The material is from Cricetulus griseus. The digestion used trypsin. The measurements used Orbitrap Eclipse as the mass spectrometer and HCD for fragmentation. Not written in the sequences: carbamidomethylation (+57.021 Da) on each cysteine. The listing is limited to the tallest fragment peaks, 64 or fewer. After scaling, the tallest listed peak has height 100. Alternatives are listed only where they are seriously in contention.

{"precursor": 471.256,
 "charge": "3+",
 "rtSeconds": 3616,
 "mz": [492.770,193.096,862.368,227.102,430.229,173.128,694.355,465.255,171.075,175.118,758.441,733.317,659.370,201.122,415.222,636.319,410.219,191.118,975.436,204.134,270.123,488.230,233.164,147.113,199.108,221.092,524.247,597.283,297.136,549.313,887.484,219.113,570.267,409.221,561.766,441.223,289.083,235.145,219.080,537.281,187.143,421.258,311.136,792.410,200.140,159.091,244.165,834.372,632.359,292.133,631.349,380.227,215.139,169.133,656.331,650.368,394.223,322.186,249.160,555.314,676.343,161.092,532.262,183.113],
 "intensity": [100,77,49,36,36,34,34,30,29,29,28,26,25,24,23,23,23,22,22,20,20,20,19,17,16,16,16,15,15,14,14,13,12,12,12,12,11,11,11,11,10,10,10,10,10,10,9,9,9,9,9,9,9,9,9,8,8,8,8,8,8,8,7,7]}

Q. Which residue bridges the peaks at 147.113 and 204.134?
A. Here the gap is 57.021, a match for glycine (G) with its residue mass of 57.021.

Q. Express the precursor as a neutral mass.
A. 1410.746 Da; that is (m/z − 1.00728) times 3.

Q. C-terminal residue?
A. K (lysine).

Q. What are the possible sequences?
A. QWLPEVTKPEGK (very strong)

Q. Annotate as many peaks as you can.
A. y_9++ = 492.770; y_4 = 430.229; p-H2O+++ = 465.255; y_7 = 758.441; y_6 = 659.370; b_5-H2O = 636.319; b_3-H2O = 410.219; y_2 = 204.134; y_1 = 147.113; b_2-H2O = 297.136; y_10++ = 549.313; y_8 = 887.484; immonium W = 159.091; PEVTK internal = 555.314

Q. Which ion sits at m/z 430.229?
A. m/z 430.229 is due to y_4, that is, the last 4 residues (PEGK), charge 1+.

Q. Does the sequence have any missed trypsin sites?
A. No site was missed.

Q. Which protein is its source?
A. Histone-binding protein RBBP7-like protein (H671_xg20098, A0A061I0X8), residues 79 to 90 (not unique: other genes encoding it, 3).